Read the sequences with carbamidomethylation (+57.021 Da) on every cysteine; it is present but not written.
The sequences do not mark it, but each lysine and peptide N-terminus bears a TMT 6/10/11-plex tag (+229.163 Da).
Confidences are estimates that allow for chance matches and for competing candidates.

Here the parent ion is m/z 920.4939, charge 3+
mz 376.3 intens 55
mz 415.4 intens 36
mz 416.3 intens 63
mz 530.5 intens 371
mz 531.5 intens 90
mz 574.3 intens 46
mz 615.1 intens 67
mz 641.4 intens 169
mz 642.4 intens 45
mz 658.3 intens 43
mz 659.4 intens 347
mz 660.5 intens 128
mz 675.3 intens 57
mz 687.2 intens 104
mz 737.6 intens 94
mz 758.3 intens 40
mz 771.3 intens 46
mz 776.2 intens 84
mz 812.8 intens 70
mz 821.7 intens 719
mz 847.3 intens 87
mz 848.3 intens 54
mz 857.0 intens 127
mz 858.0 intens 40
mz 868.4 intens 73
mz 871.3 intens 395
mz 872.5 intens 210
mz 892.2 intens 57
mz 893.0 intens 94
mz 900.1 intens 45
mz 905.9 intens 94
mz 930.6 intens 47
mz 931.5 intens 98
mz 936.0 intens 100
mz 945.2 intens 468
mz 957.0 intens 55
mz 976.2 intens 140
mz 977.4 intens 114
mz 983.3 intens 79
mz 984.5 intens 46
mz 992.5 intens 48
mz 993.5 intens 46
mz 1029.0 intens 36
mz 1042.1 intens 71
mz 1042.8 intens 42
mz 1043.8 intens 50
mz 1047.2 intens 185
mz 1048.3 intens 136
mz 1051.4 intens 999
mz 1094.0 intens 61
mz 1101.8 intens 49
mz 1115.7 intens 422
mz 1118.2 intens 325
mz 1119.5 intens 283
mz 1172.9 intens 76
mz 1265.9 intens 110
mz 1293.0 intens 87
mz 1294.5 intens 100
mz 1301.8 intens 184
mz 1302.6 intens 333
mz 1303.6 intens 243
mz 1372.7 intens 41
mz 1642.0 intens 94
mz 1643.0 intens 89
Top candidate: GEGTTTAEAAPATGSKPDEPGK (99%)
Chemical formula: C109[13C]12H198N27[15N]3O42
Monoisotopic mass: 2758.4594 Da
Mass error: +0.2 ppm
Explained intensity: 65%
Protein match: Neuromodulin (GAP43, P17677)
Fragment matches:
376.3 y1
530.5 y3
531.5 y3 13C
574.3 b4
658.3 y8^2
659.4 y4
660.5 y4 13C
675.3 b5
687.2 y9^2
737.6 y10^2
758.3 b6-H2O
776.2 b6
821.7 y12^2
847.3 b7
848.3 b7 13C
857.0 y13^2
871.3 y6
893.0 y14^2
936.0 b16-H2O^2
945.2 b16^2
957.0 y15^2
976.2 b8
983.3 y16-H2O^2
992.5 y16^2
1042.1 b18-H2O^2
1047.2 b9
1048.3 b9 13C
1051.4 b18^2
1115.7 b19^2
1118.2 b10
1372.7 y9

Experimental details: This sample is of Homo sapiens origin. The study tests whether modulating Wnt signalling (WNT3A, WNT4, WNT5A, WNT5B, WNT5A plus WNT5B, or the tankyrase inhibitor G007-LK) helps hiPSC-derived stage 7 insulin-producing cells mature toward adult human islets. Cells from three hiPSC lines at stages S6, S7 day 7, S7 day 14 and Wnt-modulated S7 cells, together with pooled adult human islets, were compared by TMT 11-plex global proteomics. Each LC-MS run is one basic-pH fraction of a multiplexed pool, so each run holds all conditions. Sample conditions: run type: fraction series; material: hiPSC-derived pancreatic endocrine cells and adult pancreatic islets (mixed in TMT pool); extract: basic pH reversed-phase peptide fraction. Proteolysis was carried out with trypsin. Spectra were acquired by CID fragmentation; the instrument was Orbitrap Fusion. Low-resolution MS/MS; allow 0.5 m/z on fragment masses.